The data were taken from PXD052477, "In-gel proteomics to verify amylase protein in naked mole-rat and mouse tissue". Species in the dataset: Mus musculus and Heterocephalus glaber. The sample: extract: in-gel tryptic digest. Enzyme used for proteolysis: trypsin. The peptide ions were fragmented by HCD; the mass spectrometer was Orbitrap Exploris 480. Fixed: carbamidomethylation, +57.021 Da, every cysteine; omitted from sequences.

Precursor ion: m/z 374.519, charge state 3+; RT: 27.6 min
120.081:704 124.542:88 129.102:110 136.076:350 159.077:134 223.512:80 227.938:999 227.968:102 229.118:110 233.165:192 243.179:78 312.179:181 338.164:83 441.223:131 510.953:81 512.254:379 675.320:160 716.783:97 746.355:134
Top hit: FLDAYAEHR (0.99)
Mods: none; Formula: C51H72N14O15; Explained intensity: 58%; Bond coverage: 5 of 8; Neutral mass: 1120.535 Da; Residues whose order the peaks leave open: F1-D3, H8-R9
Peaks accounted for: y2 (312.179), y3 (441.223), y4 (512.254), y5 (675.320), y5^2+ (338.164), y6 (746.355), a2 (233.165), internal LD (229.118), F immonium (120.081), Y immonium (136.076)